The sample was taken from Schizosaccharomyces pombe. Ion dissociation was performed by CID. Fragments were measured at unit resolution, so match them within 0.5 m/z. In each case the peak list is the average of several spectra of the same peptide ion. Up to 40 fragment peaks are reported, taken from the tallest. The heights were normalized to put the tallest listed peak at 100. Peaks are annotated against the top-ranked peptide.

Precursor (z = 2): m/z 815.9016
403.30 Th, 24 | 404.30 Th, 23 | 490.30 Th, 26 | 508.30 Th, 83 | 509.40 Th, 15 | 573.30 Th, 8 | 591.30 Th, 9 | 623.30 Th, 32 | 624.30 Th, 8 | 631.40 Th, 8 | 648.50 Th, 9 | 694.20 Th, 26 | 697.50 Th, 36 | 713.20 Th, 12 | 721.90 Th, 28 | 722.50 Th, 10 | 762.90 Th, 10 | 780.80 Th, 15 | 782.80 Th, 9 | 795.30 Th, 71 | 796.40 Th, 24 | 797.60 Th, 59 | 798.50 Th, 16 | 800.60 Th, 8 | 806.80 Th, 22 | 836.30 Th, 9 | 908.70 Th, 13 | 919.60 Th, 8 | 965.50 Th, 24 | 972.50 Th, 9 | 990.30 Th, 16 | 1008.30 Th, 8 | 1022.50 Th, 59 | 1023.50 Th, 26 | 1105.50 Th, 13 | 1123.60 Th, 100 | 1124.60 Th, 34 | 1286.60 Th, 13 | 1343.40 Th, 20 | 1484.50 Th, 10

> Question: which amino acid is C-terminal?
Lysine (K)

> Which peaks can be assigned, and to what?
y(4) at 508.30; y(5) at 623.30; y(6) at 694.20; y(7) at 795.30; y(9) at 965.50; y(10) at 1022.50; y(11) at 1123.60; y(12) at 1286.60; y(14) 2+ at 721.90; b(9) at 836.30; b(6)-H2O at 591.30; b(12)-H2O at 1105.50; y(4)-H2O or b(5)-H2O at 490.30; parent-H2O 2+ at 806.80; y(4) 13C at 509.40; y(5) 13C at 624.30; y(7) 13C at 796.40; y(10) 13C at 1023.50; y(11) 13C at 1124.60

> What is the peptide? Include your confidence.
TSVGYTGGITADPTYK
Estimated probability: 99%

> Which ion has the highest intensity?
You are looking at y(11) at m/z 1123.60, which corresponds to the last 11 residues (TGGITADPTYK), charge 1+.